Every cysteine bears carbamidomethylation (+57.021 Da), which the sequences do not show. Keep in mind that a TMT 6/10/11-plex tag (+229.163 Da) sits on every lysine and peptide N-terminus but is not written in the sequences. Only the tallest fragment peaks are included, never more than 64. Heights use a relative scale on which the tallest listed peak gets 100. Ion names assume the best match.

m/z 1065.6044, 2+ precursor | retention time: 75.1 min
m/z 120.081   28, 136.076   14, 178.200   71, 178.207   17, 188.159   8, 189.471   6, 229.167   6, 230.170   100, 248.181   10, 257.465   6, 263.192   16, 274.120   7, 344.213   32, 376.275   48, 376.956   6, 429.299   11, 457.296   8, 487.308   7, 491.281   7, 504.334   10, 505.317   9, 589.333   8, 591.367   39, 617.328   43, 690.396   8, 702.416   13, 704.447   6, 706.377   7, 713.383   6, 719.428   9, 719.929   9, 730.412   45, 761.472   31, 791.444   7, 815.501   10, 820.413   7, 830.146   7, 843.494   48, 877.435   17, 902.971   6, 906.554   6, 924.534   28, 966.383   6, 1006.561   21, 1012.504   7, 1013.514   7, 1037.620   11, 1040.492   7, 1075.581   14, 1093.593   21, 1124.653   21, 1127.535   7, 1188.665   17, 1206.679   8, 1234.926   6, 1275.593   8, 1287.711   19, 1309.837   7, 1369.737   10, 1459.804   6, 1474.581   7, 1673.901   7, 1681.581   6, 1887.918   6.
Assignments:
m/z 376.275: y1 +K
m/z 504.334: y2 +Q
m/z 591.367: y3 +S
m/z 704.447: y4 +I
m/z 761.472: y5 +G
m/z 924.534: y6 +Y
m/z 1037.620: y7 +L
m/z 1124.653: y8 +S
m/z 1287.711: y9 +Y
m/z 1673.901: y12 +CLL
m/z 344.213: b1 +N
m/z 457.296: b2 +L
m/z 617.328: b3 +C
m/z 730.412: b4 +L
m/z 843.494: b5 +L
m/z 1006.561: b6 +Y
m/z 1093.593: b7 +S
m/z 1206.679: b8 +L
m/z 1369.737: b9 +Y
m/z 487.308: y2-NH3
m/z 713.383: b4-NH3
m/z 1075.581: b7-H2O
m/z 1188.665: b8-H2O
m/z 429.299: a2
m/z 589.333: a3
m/z 702.416: a4
m/z 815.501: a5
m/z 274.120: int(LC)
m/z 136.076: imm Y
m/z 230.170: intact tag
Best candidate: NLCLLYSLYGISQK 0.99
PTMs: only the fixed ones | Elemental formula: C92[13C]8H162N20[15N]2O26S | Monoisotopic mass: 2129.1960 Da | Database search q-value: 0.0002 | Observed mass: 2129.194 Da

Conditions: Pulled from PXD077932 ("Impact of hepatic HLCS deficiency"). The specimen is from Mus musculus. The sample: run type: fraction series; material: liver; genotype: Hlcs floxed; time: 24 h fasted; tmt mix: eGFP-injected control and iCre-injected Hlcs liver knockout; fraction: 24. Enzymatic digestion was performed using trypsin. Data were collected with HCD fragmentation on Orbitrap Fusion Lumos.